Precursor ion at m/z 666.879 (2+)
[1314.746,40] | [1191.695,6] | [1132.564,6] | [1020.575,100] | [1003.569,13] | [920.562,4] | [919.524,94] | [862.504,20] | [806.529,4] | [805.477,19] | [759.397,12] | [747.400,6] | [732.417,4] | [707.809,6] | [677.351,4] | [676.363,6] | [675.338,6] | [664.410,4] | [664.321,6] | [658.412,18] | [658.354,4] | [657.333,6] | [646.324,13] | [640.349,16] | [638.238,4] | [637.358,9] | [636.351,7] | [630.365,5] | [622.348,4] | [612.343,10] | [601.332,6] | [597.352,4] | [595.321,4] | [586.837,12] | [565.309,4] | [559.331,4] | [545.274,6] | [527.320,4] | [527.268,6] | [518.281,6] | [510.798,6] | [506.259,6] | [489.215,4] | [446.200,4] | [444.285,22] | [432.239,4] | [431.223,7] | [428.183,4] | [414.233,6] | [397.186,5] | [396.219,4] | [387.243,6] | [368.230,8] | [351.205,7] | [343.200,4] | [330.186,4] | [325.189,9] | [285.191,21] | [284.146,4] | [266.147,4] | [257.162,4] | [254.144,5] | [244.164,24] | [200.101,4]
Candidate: AAGLTGGFTLSLPK, very strong
Intensity explained: 51% | Bond coverage: 8 of 13 | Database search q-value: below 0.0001 | Source protein: PiuB-related membrane protein (CCNA_03616, A0A0H3CDU1) | Location: 305-318 | Protein's organism: Caulobacter vibrioides | Observed mass: 1331.743 Da | Stretches of unproven order: A1-G3, T9-L10, S11-L12, P13-K14
Assignments:
[1314.746,40] unassigned | [1191.695,6] unassigned | [1132.564,6] unassigned | [1020.575,100] y10 | [1003.569,13] unassigned | [920.562,4] unassigned | [919.524,94] y9 | [862.504,20] y8 | [806.529,4] unassigned | [805.477,19] y7 | [759.397,12] unassigned | [747.400,6] unassigned | [732.417,4] unassigned | [707.809,6] unassigned | [677.351,4] unassigned | [676.363,6] unassigned | [675.338,6] b8 | [664.410,4] unassigned | [664.321,6] unassigned | [658.412,18] y6 | [658.354,4] prec-NH3(2+) | [657.333,6] b8-H2O | [646.324,13] unassigned | [640.349,16] unassigned | [638.238,4] unassigned | [637.358,9] unassigned | [636.351,7] unassigned | [630.365,5] unassigned | [622.348,4] y13-H2O(2+) | [612.343,10] unassigned | [601.332,6] unassigned | [597.352,4] unassigned | [595.321,4] unassigned | [586.837,12] y12-H2O(2+) | [565.309,4] unassigned | [559.331,4] unassigned | [545.274,6] unassigned | [527.320,4] unassigned | [527.268,6] unassigned | [518.281,6] unassigned | [510.798,6] y10(2+) | [506.259,6] unassigned | [489.215,4] unassigned | [446.200,4] unassigned | [444.285,22] y4 | [432.239,4] unassigned | [431.223,7] unassigned | [428.183,4] unassigned | [414.233,6] b5 | [397.186,5] unassigned | [396.219,4] b5-H2O | [387.243,6] unassigned | [368.230,8] unassigned | [351.205,7] unassigned | [343.200,4] unassigned | [330.186,4] unassigned | [325.189,9] unassigned | [285.191,21] unassigned | [284.146,4] unassigned | [266.147,4] unassigned | [257.162,4] unassigned | [254.144,5] unassigned | [244.164,24] y2 | [200.101,4] b3

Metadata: The sample was obtained from Caulobacter vibrioides NA1000. Sample conditions: strain: NA1000; material: whole cells. The proteins underwent trypsin digestion. Note that the instrument was timsTOF Pro.